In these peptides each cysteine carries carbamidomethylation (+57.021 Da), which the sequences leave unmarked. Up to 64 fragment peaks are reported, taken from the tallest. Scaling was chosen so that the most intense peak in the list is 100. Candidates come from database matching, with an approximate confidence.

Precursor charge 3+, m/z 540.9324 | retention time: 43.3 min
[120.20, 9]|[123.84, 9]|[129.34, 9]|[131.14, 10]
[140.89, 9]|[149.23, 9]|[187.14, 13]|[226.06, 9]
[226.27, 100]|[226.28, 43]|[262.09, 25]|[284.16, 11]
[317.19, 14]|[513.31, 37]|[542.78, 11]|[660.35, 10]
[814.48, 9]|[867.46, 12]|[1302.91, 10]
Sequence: TCLVANTSNM[+15.9949]PVAAR (prob. 0.90)
PTMs: oxidation on M10 | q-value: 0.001 | Species: Chlamydomonas reinhardtii | Residues the ladder does not order: T1-C2, L3-N9, P11-V12, A13-R15
Ions assigned:
- 317.19: y3 +AAR
- 513.31: y5 +PV
- 660.35: y6 +M[+15.9949]
- 262.09: b2 +TC

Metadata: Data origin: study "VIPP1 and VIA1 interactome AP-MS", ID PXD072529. The study's record names Synechocystis sp. PCC 6803 and Chlamydomonas reinhardtii. Conditions of this sample: extract: co-immunoprecipitation eluate, in-gel trypsin digest. Enzymatic digestion was performed using trypsin. Ions fragmented via HCD.